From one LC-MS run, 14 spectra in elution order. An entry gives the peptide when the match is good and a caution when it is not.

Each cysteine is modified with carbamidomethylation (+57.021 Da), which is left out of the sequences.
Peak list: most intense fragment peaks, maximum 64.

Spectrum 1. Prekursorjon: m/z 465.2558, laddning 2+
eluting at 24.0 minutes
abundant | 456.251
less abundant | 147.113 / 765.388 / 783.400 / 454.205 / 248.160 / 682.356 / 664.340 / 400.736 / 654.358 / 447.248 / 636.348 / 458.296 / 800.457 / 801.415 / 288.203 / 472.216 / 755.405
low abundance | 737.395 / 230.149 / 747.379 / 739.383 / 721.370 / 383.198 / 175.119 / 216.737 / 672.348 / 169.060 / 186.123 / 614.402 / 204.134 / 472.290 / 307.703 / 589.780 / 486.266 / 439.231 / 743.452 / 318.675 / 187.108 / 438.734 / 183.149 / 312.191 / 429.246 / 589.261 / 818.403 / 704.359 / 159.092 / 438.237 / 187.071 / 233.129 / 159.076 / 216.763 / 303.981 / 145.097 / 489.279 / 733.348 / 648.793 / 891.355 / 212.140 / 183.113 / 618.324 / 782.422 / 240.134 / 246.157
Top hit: not identified

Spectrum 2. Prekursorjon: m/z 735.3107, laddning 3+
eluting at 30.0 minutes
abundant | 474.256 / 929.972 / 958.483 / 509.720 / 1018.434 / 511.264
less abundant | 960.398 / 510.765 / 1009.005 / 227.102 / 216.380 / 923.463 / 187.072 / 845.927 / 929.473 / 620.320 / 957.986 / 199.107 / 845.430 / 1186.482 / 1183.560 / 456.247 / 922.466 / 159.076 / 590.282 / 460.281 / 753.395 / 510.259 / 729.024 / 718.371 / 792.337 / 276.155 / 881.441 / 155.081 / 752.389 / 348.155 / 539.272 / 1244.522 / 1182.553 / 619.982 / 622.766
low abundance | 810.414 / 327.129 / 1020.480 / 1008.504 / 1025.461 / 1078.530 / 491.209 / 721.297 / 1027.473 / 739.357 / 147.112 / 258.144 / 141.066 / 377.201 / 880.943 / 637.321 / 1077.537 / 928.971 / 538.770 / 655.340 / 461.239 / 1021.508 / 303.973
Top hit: none found

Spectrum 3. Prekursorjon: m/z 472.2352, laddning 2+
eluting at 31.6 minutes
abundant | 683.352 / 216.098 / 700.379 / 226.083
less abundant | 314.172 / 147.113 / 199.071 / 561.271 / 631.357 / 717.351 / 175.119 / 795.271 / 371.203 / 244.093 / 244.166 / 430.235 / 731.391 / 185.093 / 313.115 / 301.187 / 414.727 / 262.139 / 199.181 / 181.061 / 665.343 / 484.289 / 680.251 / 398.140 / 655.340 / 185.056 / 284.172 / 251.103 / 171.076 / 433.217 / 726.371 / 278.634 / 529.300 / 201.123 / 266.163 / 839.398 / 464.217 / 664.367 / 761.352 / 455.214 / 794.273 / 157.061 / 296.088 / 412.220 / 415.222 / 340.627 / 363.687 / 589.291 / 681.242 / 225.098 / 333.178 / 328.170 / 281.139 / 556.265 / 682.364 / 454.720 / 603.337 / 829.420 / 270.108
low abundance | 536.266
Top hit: unassigned

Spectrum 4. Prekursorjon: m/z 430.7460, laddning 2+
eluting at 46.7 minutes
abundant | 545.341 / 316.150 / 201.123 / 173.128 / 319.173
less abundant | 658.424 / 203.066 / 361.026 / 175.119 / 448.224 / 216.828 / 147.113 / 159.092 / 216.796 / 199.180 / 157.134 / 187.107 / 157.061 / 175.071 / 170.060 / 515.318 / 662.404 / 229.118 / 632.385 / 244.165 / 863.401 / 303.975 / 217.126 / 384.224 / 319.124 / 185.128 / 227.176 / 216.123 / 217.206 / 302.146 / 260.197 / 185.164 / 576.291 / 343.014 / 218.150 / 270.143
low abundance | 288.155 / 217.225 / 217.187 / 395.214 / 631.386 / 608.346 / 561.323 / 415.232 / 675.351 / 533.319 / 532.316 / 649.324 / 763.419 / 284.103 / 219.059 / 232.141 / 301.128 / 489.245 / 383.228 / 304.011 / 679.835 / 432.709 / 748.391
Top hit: SDLLLSGR (65%)
Fragment matches:
m/z 175.071: a2
m/z 175.119: y1
m/z 203.066: b2
m/z 232.141: y2
m/z 288.155: a3
m/z 302.146: y3-NH3
m/z 316.150: b3
m/z 319.173: y3
m/z 415.232: y4-NH3
m/z 545.341: y5
m/z 658.424: y6

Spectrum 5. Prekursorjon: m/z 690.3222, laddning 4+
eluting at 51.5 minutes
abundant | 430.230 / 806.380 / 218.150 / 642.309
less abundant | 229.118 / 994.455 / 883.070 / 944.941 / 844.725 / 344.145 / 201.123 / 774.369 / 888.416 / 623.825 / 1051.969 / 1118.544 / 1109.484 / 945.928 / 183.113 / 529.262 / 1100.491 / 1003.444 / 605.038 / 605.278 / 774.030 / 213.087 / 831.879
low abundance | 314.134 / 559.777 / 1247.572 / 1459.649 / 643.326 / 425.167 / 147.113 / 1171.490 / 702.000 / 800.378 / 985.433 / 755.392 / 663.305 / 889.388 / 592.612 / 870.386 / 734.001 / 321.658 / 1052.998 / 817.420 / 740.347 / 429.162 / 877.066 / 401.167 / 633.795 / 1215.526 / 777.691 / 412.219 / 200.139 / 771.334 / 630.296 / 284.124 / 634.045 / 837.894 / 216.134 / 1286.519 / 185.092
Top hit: none found
A peptide near this m/z would explain some peaks: IDDPTDSKPEDWDKPEHIPDPDAK/4 at m/z 690.82, with y1 147.113, y2 218.150, b2 229.118, b3 344.145, y4 430.230, y6 642.309, y7 755.392, y10 1118.544

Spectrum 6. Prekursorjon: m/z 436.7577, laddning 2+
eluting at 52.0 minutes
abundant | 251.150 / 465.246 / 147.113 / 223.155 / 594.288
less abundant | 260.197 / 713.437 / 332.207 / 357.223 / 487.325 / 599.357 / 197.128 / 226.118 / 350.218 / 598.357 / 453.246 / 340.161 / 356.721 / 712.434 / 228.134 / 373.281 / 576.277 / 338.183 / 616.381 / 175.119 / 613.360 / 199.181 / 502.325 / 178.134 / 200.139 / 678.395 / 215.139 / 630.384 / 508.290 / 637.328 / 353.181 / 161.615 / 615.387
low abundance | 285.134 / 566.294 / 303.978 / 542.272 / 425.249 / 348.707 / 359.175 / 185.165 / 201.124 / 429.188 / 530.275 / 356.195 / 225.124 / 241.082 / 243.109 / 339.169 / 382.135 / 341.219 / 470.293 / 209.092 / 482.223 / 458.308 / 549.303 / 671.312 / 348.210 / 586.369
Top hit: no reliable match

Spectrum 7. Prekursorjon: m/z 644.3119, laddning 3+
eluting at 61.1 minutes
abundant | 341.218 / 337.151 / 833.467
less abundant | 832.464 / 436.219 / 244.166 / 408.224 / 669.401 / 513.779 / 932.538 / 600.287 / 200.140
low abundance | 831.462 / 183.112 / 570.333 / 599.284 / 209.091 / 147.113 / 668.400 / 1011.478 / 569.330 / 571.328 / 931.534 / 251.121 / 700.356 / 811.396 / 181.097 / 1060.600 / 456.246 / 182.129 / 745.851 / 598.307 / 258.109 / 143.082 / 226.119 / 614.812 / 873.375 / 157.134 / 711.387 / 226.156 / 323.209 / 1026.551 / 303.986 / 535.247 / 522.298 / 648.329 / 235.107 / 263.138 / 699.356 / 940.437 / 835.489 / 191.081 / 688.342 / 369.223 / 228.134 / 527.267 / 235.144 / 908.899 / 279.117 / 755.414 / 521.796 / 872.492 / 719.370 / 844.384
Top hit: no confident match
A peptide near this m/z would explain some peaks: EPQVYVLDPPK/2 at m/z 642.85, with y1 147.113, y2 244.166, y3 341.218, y4 456.246, y5 569.330, y6 668.400, y7 831.462

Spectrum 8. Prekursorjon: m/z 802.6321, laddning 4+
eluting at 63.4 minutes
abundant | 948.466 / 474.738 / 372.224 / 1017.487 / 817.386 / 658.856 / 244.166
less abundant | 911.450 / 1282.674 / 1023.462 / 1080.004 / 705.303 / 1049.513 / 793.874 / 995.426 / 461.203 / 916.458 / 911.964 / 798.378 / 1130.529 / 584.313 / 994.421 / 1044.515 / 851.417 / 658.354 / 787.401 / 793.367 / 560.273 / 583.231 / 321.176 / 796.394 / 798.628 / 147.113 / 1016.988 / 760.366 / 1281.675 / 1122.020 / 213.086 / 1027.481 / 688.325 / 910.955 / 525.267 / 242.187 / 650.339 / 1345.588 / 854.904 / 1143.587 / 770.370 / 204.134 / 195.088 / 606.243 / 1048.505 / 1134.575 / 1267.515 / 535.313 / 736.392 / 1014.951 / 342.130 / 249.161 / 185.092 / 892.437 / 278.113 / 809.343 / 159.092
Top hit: no confident match

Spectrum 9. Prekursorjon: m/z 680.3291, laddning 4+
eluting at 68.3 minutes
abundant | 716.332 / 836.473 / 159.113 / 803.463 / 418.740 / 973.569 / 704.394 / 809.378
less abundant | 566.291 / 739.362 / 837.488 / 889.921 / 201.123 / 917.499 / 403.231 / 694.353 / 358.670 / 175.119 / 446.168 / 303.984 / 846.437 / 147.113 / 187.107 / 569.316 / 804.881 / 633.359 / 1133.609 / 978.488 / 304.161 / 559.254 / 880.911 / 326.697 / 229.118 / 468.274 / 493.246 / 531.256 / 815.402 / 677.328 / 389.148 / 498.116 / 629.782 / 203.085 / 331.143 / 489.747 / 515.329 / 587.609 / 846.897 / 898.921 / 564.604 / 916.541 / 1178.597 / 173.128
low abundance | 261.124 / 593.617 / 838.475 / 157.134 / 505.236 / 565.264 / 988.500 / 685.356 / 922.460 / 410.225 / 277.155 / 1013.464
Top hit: not identified

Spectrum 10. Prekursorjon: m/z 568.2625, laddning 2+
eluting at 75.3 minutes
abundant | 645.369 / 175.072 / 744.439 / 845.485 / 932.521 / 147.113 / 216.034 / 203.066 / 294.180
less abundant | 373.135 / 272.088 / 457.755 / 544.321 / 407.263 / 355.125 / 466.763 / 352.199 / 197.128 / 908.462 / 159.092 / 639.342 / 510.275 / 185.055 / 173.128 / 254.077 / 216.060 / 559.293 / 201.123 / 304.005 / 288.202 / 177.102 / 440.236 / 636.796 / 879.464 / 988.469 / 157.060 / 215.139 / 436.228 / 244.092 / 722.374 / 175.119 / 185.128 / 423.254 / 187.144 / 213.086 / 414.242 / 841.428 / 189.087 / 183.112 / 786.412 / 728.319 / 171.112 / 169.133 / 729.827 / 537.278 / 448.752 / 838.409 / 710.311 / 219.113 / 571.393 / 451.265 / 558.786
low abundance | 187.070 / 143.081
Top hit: none found

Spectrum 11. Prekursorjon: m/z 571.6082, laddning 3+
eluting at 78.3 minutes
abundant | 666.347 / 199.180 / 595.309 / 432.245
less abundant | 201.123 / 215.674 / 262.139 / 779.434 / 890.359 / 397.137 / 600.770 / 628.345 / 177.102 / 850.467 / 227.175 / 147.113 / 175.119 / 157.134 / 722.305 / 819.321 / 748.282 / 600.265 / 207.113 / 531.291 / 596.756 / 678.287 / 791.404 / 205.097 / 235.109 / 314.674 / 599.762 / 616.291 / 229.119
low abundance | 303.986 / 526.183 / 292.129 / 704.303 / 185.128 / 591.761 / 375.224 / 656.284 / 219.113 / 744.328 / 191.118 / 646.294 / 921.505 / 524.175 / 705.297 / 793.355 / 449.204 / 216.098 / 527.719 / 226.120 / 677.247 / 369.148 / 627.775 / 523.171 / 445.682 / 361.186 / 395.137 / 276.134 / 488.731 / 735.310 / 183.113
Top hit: unassigned

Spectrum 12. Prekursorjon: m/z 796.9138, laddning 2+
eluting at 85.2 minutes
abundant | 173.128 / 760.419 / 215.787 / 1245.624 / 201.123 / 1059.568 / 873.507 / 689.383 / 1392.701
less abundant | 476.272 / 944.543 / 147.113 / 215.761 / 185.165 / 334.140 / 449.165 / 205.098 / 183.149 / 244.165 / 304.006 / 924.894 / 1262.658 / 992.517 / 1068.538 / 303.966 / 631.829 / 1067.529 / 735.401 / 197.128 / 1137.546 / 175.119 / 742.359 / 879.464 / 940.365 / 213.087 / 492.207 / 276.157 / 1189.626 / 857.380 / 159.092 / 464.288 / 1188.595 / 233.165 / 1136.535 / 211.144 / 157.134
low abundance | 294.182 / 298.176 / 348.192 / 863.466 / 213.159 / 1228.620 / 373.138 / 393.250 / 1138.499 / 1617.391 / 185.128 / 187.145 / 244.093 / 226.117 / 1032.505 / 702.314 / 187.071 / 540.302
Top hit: unassigned

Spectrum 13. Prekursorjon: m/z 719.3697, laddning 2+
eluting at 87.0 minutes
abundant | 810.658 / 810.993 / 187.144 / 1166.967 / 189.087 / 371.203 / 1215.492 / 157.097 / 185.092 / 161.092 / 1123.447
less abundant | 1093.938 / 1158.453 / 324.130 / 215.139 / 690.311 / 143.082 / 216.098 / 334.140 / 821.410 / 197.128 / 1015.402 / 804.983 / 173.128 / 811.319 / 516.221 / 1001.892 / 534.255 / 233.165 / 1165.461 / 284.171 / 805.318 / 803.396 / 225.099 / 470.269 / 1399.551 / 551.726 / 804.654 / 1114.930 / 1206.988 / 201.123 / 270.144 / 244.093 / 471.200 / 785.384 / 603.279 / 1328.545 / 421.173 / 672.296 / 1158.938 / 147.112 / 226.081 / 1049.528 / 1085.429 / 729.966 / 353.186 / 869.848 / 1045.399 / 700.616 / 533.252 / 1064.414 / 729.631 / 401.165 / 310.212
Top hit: FLEDVITEMVNK (35%)
Fragment matches:
m/z 147.112: y1
m/z 233.165: a2
m/z 603.279: y5-NH3

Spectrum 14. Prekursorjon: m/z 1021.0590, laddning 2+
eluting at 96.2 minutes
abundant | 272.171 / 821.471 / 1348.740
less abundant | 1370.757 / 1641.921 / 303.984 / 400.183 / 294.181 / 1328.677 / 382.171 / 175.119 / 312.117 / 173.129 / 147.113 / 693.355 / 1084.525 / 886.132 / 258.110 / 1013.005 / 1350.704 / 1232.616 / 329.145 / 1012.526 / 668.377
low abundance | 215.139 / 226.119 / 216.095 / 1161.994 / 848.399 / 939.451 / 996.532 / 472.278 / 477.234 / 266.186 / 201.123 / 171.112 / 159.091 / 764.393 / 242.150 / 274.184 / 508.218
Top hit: QEAAPPVPAALQSLPALDPR (90%)
Elemental formula: C91H149N25O28
Cleavages seen: 8 of 19
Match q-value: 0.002
Fragment matches:
m/z 173.129: internal-SL-CO
m/z 175.119: y1
m/z 201.123: internal-SL
m/z 242.150: internal-LQ
m/z 258.110: b2
m/z 272.171: y2
m/z 294.181: internal-PPV
m/z 312.117: b3-NH3
m/z 329.145: b3
m/z 382.171: b4-H2O
m/z 400.183: b4
m/z 668.377: y6
m/z 693.355: b7
m/z 821.471: y16++
m/z 996.532: y9
m/z 1012.526: prec-NH3++
m/z 1348.740: y13
m/z 1641.921: y16

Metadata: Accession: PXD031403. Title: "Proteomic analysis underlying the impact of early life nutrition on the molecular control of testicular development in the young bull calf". organism=Bos taurus. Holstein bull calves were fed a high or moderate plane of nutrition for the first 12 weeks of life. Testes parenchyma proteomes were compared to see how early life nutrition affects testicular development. Experimental condition: material: testes parenchyma. Proteins were subjected to digestion with trypsin. MS instrument: Q Exactive | fragmentation: HCD.